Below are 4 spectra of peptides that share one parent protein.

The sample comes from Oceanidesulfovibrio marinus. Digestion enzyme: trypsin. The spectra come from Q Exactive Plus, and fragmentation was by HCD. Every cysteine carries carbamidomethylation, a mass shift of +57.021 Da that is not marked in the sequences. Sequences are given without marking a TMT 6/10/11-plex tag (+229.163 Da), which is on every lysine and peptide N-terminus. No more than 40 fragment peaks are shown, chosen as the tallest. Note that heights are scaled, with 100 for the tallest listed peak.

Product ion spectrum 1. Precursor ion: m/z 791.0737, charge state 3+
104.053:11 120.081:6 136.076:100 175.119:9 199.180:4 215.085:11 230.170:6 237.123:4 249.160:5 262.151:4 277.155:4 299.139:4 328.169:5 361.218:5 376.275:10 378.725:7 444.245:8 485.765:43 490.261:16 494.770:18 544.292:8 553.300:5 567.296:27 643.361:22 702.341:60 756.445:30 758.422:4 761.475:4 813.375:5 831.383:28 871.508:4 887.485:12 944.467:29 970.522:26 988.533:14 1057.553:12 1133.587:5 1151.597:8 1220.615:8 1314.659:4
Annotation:
ion	m/z
y_1	175.119
y_2	262.151
y_3	361.218
y_4	490.261
y_6	702.341
y_7	831.383
y_8	944.467
y_9	1057.553
y_10	1220.615
b_3	544.292
b_4	643.361
b_5	756.445
b_6	887.485
b_7	988.533
b_8	1151.597
b_9	1314.659
y_4-NH3++	237.123
y_7-H2O	813.375
b_7-H2O	970.522
b_8-H2O	1133.587
YL-CO internal	249.160
YL internal	277.155
YYLL internal	553.300
immonium M	104.053
immonium Y	136.076
tag ion	230.170
Best hit: QADVLMTYYLLEPDEVSR (99%)

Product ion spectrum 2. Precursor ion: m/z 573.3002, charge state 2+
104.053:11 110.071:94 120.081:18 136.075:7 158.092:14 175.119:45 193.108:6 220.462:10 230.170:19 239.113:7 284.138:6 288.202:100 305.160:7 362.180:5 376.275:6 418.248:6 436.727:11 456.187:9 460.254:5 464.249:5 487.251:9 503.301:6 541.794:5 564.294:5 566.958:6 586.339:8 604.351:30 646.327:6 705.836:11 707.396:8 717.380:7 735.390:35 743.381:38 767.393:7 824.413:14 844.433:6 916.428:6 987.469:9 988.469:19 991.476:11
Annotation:
ion	m/z
y_1	175.119
b_2	418.248
b_4	767.393
b_5	824.413
y_1-NH3	158.092
y_2-NH3	305.160
y_3-NH3	362.180
prec-H2O++	564.294
immonium F	120.081
immonium Y	136.075
tag ion	230.170
Best hit: STWYGFR (99%)

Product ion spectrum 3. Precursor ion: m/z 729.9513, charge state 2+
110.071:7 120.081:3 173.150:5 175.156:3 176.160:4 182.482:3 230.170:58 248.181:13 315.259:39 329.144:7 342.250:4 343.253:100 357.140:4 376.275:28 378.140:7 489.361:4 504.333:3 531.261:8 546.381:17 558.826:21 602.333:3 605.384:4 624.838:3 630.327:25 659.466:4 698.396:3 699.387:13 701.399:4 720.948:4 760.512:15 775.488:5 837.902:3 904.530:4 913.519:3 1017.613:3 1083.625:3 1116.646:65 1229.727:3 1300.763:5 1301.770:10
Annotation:
ion	m/z
y_1	376.275
y_2	489.361
y_3	546.381
y_4	659.466
y_5	760.512
y_9	1116.646
y_9++	558.826
b_1	343.253
b_5	699.387
b_7	913.519
b_9	1083.625
a_1	315.259
prec-H2O++	720.948
PGSD internal	357.140
tag ion	230.170
Best hit: LPGSDTLGLK (99%)

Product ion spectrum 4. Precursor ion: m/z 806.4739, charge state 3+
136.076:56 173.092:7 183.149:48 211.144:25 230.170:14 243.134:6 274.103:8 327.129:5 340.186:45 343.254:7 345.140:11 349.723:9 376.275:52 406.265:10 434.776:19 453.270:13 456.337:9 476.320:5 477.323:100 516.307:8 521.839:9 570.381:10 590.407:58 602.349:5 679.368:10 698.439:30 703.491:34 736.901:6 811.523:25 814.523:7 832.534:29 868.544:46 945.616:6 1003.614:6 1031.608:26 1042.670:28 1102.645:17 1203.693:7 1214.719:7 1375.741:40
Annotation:
ion	m/z
y_1	376.275
y_2	477.323
y_3	590.407
y_4	703.491
y_5	832.534
y_6	945.616
y_7	1042.670
y_7++	521.839
y_9	1214.719
b_1	343.254
b_2	456.337
b_3	570.381
b_4	698.439
b_5	811.523
b_6	868.544
b_7	1031.608
b_8	1102.645
b_9	1203.693
b_11	1375.741
y_5-H2O	814.523
a_7	1003.614
AT internal	173.092
PI-CO internal	183.149
PI internal	211.144
IE internal	243.134
TGD internal	274.103
PIE internal	340.186
ATGD internal	345.140
PIEL internal	453.270
immonium Y	136.076
tag ion	230.170
Best hit: ILNQLGYATGDPIELLTK (99%)

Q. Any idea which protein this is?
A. Beta-phosphoglucomutase (DQK91_13155, A0A6P1ZF19).

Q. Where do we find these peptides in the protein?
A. LPGSDTLGLK (757-766), QADVLMTYYLLEPDEVSR (875-892), ILNQLGYATGDPIELLTK (893-910), STWYGFR (1014-1020).

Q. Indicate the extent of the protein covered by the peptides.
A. Covered: 53 of 1059 residues = 5%.